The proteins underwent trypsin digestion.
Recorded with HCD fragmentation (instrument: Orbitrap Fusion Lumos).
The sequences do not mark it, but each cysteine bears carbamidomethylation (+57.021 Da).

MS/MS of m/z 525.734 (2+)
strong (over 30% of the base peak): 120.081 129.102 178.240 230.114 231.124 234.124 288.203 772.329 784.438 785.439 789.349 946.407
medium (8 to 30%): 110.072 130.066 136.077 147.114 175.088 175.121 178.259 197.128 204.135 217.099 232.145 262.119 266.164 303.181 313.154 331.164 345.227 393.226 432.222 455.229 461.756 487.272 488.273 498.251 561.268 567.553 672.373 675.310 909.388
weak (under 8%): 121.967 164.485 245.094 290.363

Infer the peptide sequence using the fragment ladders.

The precursor has m/z 525.734 and charge 2+, which gives a neutral mass of 1049.453 Da.

y-ion series, C-terminus onward, starting at 19.018 (water plus a proton):
y1 175.121: +156.103 = R
y2 232.145: +57.024 = G
y3 303.181: +71.036 = A
y4 432.222: +129.041 = E
y5 561.268: +129.046 = E
y6 675.310: +114.042 = N
y7 789.349: +114.039 = N
How far from the last y ion to MH+? 261.11 = a gap (could be F + N, in either order)

Reading, N- to C-terminus: <gap 261.11>NNEEAGR (unresolved stretches are given as masses).

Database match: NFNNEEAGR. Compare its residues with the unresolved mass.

261.11 = NF (calculated 261.111)
Peptide mass: 1049.453 Da (calculated).

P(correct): 0.99
Fragment assignments:
* 789.349 = y7
* 234.124 = a2
* 120.081 = imm(F)
* 772.329 = y7-NH3
* 675.310 = y6
* 175.121 = y1
* 303.181 = y3
* 561.268 = y5
* 432.222 = y4
* 262.119 = b2
* 232.145 = y2
* 245.094 = b2-NH3